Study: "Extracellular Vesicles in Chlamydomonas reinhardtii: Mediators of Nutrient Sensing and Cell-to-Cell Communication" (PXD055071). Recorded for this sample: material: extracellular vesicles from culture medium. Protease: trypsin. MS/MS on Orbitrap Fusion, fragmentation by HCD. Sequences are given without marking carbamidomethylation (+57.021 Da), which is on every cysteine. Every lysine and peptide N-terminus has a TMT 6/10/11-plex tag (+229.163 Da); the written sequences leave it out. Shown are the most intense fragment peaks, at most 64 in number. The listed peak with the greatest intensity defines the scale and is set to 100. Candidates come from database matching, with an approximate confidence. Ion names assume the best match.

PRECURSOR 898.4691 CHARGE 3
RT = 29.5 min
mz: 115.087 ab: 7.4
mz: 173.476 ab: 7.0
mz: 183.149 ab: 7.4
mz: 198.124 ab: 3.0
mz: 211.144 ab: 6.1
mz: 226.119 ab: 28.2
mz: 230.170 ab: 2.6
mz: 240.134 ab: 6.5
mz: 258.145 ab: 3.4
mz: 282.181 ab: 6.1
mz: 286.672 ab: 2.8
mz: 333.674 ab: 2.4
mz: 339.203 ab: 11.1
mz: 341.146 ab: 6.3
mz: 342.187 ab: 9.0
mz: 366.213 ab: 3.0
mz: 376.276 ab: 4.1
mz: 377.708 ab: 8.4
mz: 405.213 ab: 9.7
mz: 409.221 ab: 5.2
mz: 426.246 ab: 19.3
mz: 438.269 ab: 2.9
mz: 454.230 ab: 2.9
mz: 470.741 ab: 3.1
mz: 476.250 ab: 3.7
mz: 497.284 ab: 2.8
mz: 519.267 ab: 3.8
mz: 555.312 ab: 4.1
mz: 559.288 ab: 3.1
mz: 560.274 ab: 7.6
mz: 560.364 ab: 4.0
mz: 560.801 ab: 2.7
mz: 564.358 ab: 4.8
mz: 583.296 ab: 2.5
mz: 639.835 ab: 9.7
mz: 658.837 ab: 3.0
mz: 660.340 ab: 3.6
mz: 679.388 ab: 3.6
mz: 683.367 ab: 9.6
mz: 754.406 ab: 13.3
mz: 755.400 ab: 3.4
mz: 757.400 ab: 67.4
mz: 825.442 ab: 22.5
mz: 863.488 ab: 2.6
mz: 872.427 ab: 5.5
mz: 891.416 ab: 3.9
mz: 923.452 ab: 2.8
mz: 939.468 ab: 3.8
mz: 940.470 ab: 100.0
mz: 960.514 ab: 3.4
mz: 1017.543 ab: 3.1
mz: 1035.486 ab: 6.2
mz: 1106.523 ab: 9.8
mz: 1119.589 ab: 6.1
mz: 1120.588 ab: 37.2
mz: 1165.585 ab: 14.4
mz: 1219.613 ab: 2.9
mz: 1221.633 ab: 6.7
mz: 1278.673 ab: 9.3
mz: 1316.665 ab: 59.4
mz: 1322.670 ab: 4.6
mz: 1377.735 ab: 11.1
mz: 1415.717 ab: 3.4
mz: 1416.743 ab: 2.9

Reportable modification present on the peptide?
None.

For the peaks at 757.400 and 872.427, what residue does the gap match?
The gap comes to 115.027. The residue that fits is aspartate (D), residue mass 115.027.

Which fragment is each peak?
internal PL-CO = 183.149, internal PQ-CO = 198.124, internal PL = 211.144, internal PQ = 226.119, tag ion = 230.170, internal PLA = 282.181, internal PQL = 339.203, internal DPQ = 341.146, y(4)-NH3+ = 409.221, y(4)+ = 426.246, internal PQLV = 438.269, internal DPQL = 454.230, y(5)+ = 497.284, b(4)+ = 555.312, internal PLAYD = 560.274, y(12)++ = 658.837, b(5)+ = 683.367, b(6)+ = 754.406, y(7)+ = 757.400, b(7)+ = 825.442, y(8)+ = 872.427, b(8)+ = 940.470, y(9)+ = 1035.486, y(10)+ = 1106.523, b(10)+ = 1165.585, y(11)+ = 1219.613, b(11)+ = 1278.673, y(12)+ = 1316.665, b(12)+ = 1377.735

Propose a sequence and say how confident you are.
GGPNQAADPQLVPLAYDPYAPPGR (0.99)

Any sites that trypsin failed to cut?
None.

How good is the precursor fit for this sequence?
+1.6 ppm, based on a calculated m/z of 898.4677.